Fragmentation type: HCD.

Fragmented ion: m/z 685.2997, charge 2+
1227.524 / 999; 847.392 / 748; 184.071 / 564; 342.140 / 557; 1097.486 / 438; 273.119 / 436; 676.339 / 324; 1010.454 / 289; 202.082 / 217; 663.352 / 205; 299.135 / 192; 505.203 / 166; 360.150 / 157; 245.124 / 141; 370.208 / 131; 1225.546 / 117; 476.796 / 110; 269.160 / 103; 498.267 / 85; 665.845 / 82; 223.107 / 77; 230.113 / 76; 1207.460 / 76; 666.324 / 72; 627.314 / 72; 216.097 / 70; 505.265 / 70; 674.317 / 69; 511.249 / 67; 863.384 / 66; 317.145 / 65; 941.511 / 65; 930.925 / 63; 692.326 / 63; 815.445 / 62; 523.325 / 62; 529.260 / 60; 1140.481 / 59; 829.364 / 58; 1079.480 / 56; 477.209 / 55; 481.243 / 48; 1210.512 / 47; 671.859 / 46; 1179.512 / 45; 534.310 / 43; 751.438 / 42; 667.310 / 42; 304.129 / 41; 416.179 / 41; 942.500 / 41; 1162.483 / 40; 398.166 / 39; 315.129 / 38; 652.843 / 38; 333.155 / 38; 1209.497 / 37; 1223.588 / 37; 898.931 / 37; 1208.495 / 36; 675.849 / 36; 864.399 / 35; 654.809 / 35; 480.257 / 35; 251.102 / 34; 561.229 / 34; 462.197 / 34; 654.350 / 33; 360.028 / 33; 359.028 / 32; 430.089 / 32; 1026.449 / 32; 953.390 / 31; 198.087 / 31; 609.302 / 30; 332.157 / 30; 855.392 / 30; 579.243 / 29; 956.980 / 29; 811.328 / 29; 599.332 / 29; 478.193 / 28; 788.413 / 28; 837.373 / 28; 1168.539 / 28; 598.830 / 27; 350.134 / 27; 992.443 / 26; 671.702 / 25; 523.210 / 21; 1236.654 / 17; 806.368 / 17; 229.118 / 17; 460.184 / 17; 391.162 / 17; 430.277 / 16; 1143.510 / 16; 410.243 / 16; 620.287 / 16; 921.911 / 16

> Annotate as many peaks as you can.
- y2+ +LH, 269.16
- y3+ +T, 370.21
- y4+ +Q, 498.27
- y5+ +E, 627.31
- y7+ +YG, 847.39
- y8+ +Y, 1010.45
- y9+ +S, 1097.49
- y11+ +GA, 1225.55
- b2+ +[+43.0058]-TG, 202.08
- b3+ +A, 273.12
- b4+ +S, 360.15
- b5+ +Y, 523.21
- y4-H2O+, 480.26
- y4-NH3+, 481.24
- y5-H2O+, 609.30
- y6-H2O+, 666.32
- y8-H2O+, 992.44
- y9-H2O+, 1079.48
- b2-H2O+, 184.07
- b4-H2O+, 342.14
- b5-H2O+, 505.20
- a3+, 245.12
- a4+, 332.16
- GAS-H2O internal, 198.09
- GAS internal, 216.10
- SY-CO internal, 223.11
- QT internal, 230.11
- SY internal, 251.10
- GEQ internal, 315.13
- YGE internal, 350.13
- GEQT internal, 416.18
- YGEQ internal, 478.19

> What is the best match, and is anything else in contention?
[+43.0058]-TGASYYGEQTLH (confidence 99%)